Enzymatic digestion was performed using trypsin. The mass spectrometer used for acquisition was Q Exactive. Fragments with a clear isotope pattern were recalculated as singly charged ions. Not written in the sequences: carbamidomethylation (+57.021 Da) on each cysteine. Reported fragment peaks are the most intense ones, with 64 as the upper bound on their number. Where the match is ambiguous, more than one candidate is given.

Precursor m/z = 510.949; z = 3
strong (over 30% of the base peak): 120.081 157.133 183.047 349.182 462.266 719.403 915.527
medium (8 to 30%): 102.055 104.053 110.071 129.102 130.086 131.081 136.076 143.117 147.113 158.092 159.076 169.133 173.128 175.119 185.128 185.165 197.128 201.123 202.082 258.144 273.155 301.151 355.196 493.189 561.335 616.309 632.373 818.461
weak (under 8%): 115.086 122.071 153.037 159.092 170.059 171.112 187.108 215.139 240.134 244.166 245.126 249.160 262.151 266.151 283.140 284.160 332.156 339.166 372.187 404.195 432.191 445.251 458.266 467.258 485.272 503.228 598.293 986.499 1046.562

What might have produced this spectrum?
{"AISGGVMPVSAVLSSR": "confident"}

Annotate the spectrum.
y1 at 175.119; y2 at 262.151; y3 at 349.182; y4 at 462.266; y5 at 561.335; y6 at 632.373; y7 at 719.403; y9 at 915.527; y9^2+ at 458.266; y10 at 1046.562; b2 at 185.128; b6 at 485.272; b7 at 616.309; y1-NH3 at 158.092; y2-NH3 at 245.126; y3-NH3 at 332.156; b6-H2O at 467.258; a2 at 157.133; a3 at 244.166; int. SA-CO at 131.081; int. AV-CO at 143.117; int. SA at 159.076; int. PV-CO at 169.133; int. AV at 171.112; int. IS-CO at 173.128; int. VS at 187.108; int. PV at 197.128; int. IS at 201.123; int. SGG at 202.082; int. ISG-H2O at 240.134; int. ISG at 258.144; int. PVS-H2O at 266.151; int. PVS at 284.160; int. SGGV at 301.151; int. PVSA at 355.196; imm(M) at 104.053